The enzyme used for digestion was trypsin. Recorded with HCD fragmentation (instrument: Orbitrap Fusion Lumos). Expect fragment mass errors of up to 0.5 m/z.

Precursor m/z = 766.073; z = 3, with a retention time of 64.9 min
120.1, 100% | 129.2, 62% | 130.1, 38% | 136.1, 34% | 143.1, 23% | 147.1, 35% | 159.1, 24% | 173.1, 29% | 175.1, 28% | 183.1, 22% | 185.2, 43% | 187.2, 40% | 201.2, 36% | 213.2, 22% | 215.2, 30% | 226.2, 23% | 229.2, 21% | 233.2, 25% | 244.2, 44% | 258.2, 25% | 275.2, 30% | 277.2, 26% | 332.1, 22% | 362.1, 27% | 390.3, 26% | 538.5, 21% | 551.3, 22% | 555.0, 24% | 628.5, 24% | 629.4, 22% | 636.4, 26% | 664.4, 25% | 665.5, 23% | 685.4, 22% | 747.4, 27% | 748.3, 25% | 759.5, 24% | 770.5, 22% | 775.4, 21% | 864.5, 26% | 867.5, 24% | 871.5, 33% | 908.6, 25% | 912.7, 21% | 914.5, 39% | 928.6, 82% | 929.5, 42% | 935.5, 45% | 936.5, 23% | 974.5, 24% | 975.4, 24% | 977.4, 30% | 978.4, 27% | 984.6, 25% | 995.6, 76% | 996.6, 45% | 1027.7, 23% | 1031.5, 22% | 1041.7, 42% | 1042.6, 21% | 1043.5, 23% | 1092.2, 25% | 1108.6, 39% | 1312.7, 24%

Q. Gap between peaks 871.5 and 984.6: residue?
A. The difference is 113.1, which corresponds to leucine or isoleucine (L/I), residue mass 113.1.

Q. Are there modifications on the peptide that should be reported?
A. No, none.

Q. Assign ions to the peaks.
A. {"y1": 147.1, "y4": 551.3, "y5": 664.4, "y7": 908.6, "y8": 995.6, "y9": 1108.6, "y9(2+)": 555.0, "y10(2+)": 628.5, "y11": 1312.7, "y19(2+)": 1092.2, "b2": 215.2, "b8": 871.5, "b9": 984.6, "y1-H2O": 129.2, "y6-H2O": 775.4, "b16-H2O(2+)": 864.5, "b17-H2O(2+)": 928.6, "a2": 187.2, "y2-H2O or b5(2+)": 258.2, "y18(2+) or b10": 1041.7, "imm F": 120.1, "y8 isotope": 996.6}

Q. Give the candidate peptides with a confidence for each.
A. ITQGDKDLLGFLSDEIKFEK
Estimated confidence: very strong, 99%